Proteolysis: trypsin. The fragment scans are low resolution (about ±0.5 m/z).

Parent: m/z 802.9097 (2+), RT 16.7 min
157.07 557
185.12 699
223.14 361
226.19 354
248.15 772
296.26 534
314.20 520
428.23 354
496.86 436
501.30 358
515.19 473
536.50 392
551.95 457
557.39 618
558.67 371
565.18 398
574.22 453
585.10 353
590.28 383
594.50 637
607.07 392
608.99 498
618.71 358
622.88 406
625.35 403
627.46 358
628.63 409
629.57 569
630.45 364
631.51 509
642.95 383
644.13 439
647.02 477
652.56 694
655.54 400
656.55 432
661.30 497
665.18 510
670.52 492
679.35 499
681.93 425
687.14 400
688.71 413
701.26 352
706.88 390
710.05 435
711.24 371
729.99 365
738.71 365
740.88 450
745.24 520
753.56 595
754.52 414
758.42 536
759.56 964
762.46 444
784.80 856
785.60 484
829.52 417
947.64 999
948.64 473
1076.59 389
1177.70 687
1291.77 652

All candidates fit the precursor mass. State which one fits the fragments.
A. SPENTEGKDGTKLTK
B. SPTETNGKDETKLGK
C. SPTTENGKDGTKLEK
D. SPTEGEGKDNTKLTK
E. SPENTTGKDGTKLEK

(A)

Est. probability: 99%
Ion assignments: 157.07 -> a2, 185.12 -> b2, 248.15 -> y2, 314.20 -> b3, 428.23 -> b4, 759.56 -> y14 2+, 762.46 -> y7, 947.64 -> y9, 948.64 -> y9 M+1, 1076.59 -> y10, 1177.70 -> y11, 1291.77 -> y12